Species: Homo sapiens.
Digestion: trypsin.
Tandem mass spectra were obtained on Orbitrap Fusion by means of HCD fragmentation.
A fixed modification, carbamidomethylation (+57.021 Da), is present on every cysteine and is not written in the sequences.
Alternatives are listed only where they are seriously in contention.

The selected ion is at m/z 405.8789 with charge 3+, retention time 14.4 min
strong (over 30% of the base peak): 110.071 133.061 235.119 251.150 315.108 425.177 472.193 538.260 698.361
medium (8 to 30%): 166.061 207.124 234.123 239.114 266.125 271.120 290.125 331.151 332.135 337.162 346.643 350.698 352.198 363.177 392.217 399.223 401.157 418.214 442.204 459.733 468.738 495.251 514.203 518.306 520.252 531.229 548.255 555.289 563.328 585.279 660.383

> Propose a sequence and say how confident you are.
  NPHQALLHTAN | 99%

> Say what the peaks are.
110.071 is H immonium; 133.061 is y1; 239.114 is b4++; 331.151 is b3-H2O; 332.135 is b3-NH3; 337.162 is internal-HQA; 352.198 is internal-LHT; 363.177 is internal-PHQ; 425.177 is y4-NH3; 442.204 is y4; 531.229 is b5-NH3; 538.260 is y5-NH3; 548.255 is b5; 555.289 is y5; 660.383 is internal-PHQALL

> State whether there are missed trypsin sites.
It has none.